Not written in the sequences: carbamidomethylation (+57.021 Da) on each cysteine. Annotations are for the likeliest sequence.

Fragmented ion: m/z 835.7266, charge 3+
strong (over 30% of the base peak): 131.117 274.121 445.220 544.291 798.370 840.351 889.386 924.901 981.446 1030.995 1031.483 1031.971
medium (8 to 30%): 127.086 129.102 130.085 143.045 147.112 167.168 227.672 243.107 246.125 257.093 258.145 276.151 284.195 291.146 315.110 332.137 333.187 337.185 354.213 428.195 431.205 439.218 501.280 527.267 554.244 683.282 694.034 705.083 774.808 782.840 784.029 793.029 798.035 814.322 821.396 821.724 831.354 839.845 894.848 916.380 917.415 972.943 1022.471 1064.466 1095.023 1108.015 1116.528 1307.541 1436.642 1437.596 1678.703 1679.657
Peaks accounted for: 147.112 [y1 +K]; 276.151 [y2 +E]; 439.218 [y3 +Y]; 554.244 [y4 +D]; 683.282 [y5 +E]; 814.322 [y6 +M]; 1064.466 [y8 +HL]; 1307.541 [y10 +NE]; 782.840 [y12++ +QE]; 1678.703 [y13 +N]; 839.845 [y13++]; 889.386 [y14++ +V]; 924.901 [y15++ +A]; 981.446 [y16++ +L]; 1030.995 [y17++ +V]; 1116.528 [y18++ +K[+43.0058]]; 798.035 [y19+++ +C]; 274.121 [b2 +IC]; 445.220 [b3 +K[+43.0058]]; 544.291 [b4 +V]; 129.102 [y1-H2O]; 130.085 [y1-NH3]; 258.145 [y2-H2O]; 831.354 [y13-NH3++]; 916.380 [y15-NH3++]; 972.943 [y16-NH3++]; 1022.471 [y17-NH3++]; 1108.015 [y18-NH3++]; 428.195 [b3-NH3]; 527.267 [b4-NH3]; 246.125 [a2]; 243.107 [internal-NQ]; 284.195 [internal-VLA]; 332.137 [internal-CK[+43.0058]]; 431.205 [internal-CK[+43.0058]V]; 798.370 [y19+++ M+1]; 840.351 [y13++ M+1]
Peptide call: ICK[+43.0058]VLAVNQENEHLMEDYEK, probability 0.90
Modifications: carbamylation on K3 | Calculated mass: 2504.1676 Da | Precursor mass error: -3.8 ppm | Cleavages seen: 16 of 19 | From protein: Alpha-actinin-4 (ACTN4, O43707) | Location: 281-300 | Residues the ladder does not order: Q9-E10, N11-E12, H13-L14

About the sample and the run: Organism: Homo sapiens. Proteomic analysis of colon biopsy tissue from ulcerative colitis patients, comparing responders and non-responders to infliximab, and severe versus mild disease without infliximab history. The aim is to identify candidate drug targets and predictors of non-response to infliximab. Protease for the digest: trypsin. Measured on Orbitrap Exploris 480 (HCD).